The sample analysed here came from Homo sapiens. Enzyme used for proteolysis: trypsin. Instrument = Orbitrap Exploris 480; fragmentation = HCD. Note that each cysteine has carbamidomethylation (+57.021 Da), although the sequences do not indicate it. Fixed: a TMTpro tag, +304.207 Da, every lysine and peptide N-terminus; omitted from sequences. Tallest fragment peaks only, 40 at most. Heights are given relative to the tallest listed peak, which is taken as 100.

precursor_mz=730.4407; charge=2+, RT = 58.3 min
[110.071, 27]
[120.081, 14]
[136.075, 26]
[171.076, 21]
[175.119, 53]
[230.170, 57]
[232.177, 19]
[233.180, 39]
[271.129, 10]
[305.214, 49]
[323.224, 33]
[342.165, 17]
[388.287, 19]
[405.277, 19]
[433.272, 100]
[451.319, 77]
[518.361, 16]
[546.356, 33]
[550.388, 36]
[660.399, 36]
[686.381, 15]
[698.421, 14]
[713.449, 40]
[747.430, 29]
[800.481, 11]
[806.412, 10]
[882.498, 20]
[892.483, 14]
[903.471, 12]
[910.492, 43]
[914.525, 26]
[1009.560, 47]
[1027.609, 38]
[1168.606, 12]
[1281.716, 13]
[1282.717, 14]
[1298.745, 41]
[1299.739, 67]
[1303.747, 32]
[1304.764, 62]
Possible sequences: {"QINSYVK": 0.99}
Calculated monoisotopic mass: 1458.8692 Da; Precursor error: -1.6 ppm; Share of listed intensity explained: 52%; Neutral mass: 1458.867 Da; Residues the ladder does not order: none
Fragment matches: 136.075 imm Y, 305.214 whole tag, 405.277 a1, 433.272 b1, 451.319 y1, 518.361 a2, 546.356 b2, 550.388 y2, 660.399 b3, 713.449 y3, 747.430 b4, 800.481 y4, 882.498 a5, 892.483 b5-18, 910.492 b5, 914.525 y5, 1009.560 b6, 1027.609 y6